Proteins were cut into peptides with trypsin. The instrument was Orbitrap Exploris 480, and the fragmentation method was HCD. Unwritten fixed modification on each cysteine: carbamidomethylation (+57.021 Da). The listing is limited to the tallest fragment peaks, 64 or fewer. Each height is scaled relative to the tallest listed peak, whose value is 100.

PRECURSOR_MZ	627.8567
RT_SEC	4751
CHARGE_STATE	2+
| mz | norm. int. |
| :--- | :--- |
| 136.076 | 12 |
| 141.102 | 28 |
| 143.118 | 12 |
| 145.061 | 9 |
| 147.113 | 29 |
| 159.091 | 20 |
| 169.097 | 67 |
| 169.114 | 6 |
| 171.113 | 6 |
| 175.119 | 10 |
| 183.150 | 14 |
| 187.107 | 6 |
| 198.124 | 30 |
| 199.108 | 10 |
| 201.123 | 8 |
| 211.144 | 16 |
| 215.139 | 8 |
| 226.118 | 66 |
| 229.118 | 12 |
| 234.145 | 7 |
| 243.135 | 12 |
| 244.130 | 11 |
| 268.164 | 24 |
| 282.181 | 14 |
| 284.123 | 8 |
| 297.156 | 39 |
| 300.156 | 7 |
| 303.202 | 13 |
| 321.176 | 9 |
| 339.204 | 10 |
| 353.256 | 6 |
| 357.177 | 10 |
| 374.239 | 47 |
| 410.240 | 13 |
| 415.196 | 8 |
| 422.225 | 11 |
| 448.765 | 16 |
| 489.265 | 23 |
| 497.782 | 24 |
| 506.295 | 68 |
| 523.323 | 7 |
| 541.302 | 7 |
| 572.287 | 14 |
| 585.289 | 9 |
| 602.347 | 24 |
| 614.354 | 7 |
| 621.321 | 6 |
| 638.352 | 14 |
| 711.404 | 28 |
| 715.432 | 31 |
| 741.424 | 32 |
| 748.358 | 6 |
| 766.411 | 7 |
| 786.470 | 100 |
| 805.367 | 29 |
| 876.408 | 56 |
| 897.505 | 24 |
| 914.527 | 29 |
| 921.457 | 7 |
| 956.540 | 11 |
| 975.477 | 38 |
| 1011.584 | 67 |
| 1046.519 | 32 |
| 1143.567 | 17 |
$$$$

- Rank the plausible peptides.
  SGVPQALLDAGVK (99%)

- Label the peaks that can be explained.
  b2 (145.061) | y1 (147.113) | int. LD-CO (201.123) | b3-H2O (226.118) | int. LD (229.118) | b3 (244.130) | int. PQA (297.156) | int. LDA (300.156) | y3 (303.202) | int. LDAG (357.177) | y4 (374.239) | int. PQAL (410.240) | y9-H2O²⁺ (448.765) | y5 (489.265) | y10-NH3²⁺ (497.782) | y10²⁺ (506.295) | int. PQALL (523.323) | y6 (602.347) | int. PQALLD (638.352) | y7 (715.432) | y8 (786.470) | y9-NH3 (897.505) | y9 (914.527) | y10 (1011.584)

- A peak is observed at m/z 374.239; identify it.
  At m/z 374.239: y4, corresponding to the last 4 residues (AGVK), charge 1+.

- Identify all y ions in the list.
  y1, y3, y4, y5, y6, y7, y8, y9 and y10.